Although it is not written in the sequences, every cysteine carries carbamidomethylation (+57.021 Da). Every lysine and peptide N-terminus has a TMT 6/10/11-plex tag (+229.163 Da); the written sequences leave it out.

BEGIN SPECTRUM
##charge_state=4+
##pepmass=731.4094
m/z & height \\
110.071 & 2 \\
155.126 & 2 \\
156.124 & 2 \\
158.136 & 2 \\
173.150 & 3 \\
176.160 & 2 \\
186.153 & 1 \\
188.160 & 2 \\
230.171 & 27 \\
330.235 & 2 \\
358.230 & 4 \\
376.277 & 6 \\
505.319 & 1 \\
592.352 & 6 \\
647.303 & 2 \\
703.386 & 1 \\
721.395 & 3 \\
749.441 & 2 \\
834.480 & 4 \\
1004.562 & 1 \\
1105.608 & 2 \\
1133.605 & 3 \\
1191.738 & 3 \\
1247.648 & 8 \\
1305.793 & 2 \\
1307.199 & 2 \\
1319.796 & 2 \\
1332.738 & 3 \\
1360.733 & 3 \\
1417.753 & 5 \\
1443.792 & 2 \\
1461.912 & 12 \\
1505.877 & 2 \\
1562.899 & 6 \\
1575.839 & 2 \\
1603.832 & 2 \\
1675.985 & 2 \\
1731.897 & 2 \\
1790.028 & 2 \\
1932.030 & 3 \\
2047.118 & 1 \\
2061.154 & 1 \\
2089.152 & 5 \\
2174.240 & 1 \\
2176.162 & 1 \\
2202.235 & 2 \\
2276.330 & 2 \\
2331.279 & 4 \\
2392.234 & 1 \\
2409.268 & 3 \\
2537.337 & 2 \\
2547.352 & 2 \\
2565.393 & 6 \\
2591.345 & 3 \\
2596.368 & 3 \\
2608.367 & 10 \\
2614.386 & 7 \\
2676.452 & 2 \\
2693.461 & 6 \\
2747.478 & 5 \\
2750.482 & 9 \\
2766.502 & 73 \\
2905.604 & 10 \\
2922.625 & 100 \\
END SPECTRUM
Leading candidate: QCEKENLGWQKLESEK (0.99)
PTMs: only the fixed ones; Elemental formula: C117[13C]16H216N28[15N]4O38S; Calculated mass: 2921.6092 Da; Precursor error: -0.2 ppm; Matched intensity: 57%; Backbone bonds with an ion: 14 of 15; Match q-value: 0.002; From protein: Desmoplakin (DSP, P15924); Protein positions: 1147-1162; Taxon: Homo sapiens; Order not fixed by the main ion series: C2-E3
Peak identities:
376.277 → y1
505.319 → y2
592.352 → y3
721.395 → y4
834.480 → y5
1191.738 → y6
1319.796 → y7
1505.877 → y8
1562.899 → y9
1675.985 → y10
1790.028 → y11
2276.330 → y13
2565.393 → y15
358.230 → b1
647.303 → b3
1004.562 → b4
1133.605 → b5
1247.648 → b6
1360.733 → b7
1417.753 → b8
1603.832 → b9
1731.897 → b10
2089.152 → b11
2202.235 → b12
2331.279 → b13
2547.352 → b15
703.386 → y4-H2O
330.235 → a1
1105.608 → a5
1332.738 → a7
1575.839 → a9
2061.154 → a11
2174.240 → a12
2922.625 → prec
230.171 → whole tag

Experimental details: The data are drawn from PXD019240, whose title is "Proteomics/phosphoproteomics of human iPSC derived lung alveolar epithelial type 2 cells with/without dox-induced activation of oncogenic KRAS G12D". The sample was obtained from Homo sapiens. The sample: strain: iPSC line with NKX2-1 GFP and SFTPC tdTomato reporters; material: iPSC-derived alveolar epithelial type 2 cells; genotype: doxycycline-inducible KRAS G12D in AAVS1; extract: whole proteome; tmt mix: doxycycline vs vehicle. Digest: trypsin. Instrument for these spectra: Q Exactive HF-X. Note that fragments of known charge are reported as if singly charged.